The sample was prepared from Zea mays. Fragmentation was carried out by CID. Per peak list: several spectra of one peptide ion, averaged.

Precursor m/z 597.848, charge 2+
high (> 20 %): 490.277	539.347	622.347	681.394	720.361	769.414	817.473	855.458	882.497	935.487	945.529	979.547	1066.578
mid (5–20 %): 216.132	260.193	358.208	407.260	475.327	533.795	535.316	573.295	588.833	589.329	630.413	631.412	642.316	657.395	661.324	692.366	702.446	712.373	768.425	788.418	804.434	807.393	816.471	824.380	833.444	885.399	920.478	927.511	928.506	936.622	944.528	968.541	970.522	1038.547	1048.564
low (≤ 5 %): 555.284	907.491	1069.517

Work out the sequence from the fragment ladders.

The precursor is at m/z 597.848, its charge is 2+, and its neutral mass is 1193.681 Da.

y ions: C-terminus first, starting mass water plus a proton (19.018):
y2 260.193: +241.175 = a gap (could be K + L/I, in either order)
y3 407.260: +147.067 = F
y4 535.316: +128.056 = Q
y5 622.347: +87.031 = S
y6 769.414: +147.067 = F
y7 882.497: +113.083 = L/I
y8 979.547: +97.050 = P
y9 1066.578: +87.031 = S
From the end of the y ladder to the whole peptide (MH+): 128.11 = K

b series, N-terminal end first, starting from the mass of a proton (1.007):
b2 216.132: +215.125 = a gap (could be K + S, in either order)
b? 788.418: +572.286 = an unresolved gap
b? 935.487: +147.069 = F
b? 1048.564: +113.077 = L/I
Last b ion to whole peptide (MH+, less water): 128.11 = K

Answer: the peptide is KSPLFSQFIK, with calculated mass 1193.681 Da. The masses do not tell L from I, so that choice is not read from the ladders.

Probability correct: 99%
Peak identities:
* 260.193 = y2 +IK
* 407.260 = y3 +F
* 535.316 = y4 +Q
* 622.347 = y5 +S
* 769.414 = y6 +F
* 882.497 = y7 +L
* 979.547 = y8 +P
* 490.277 = y8^2
* 1066.578 = y9 +S
* 533.795 = y9^2
* 216.132 = b2 +KS
* 788.418 = b7
* 935.487 = b8 +F
* 1048.564 = b9 +I
* 907.491 = a8
* 588.833 = p-H2O^2
* 589.329 = p-NH3^2
* 358.208 = int(PLF)
* 573.295 = int(PLFSQ)
* 720.361 = int(PLFSQF)